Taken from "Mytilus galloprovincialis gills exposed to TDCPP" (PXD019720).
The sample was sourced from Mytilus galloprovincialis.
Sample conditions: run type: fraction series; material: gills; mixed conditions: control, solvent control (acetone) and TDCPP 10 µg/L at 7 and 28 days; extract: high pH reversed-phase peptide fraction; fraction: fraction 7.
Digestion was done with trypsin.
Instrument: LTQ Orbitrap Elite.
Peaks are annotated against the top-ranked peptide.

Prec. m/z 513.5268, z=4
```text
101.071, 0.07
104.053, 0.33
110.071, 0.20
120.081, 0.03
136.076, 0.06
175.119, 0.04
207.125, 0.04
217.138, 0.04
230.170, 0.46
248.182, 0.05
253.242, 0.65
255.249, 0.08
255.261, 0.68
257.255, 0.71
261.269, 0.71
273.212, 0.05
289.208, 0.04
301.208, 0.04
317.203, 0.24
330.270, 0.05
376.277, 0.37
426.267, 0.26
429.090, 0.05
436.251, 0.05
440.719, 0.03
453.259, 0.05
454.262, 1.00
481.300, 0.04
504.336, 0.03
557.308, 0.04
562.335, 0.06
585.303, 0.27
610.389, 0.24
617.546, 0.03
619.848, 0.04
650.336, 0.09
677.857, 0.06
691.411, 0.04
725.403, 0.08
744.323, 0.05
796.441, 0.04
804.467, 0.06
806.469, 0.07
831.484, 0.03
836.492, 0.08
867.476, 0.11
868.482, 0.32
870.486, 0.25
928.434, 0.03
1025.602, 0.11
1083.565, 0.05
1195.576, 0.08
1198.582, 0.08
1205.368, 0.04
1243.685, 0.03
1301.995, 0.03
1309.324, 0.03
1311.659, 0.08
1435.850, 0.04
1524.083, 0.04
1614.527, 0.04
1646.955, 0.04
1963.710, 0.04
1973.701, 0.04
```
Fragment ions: 376.28 y1+ +K[TMT6plex], 610.39 y3+ +PH, 562.34 y8++, 619.85 y9++ +D, 317.20 b1+ +[TMT6plex]-S, 454.26 b2+ +H, 585.30 b3+ +M, 928.43 b6+ +LDD, 1198.58 b9+ +AQA, 836.49 y5-NH3+, 436.25 b2-H2O+, 289.21 a1+, 426.27 a2+, 557.31 a3+, 101.07 imm(Q), 104.05 imm(M), 110.07 imm(H), 230.17 cleaved tag
Suggested sequence: [TMT6plex]-SHMLDDAQASRPHK[TMT6plex], secure
Elemental formula: C81[13C]8H145N25[15N]2O26S; Mass error: -0.1 ppm; Share of listed intensity explained: 42%; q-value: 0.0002; From protein: Heterogeneous nuclear ribonucleoprotein A1/A3 (MGAL_10B015944, A0A8B6D225); Position in protein: 89-102; Observed mass: 2050.078 Da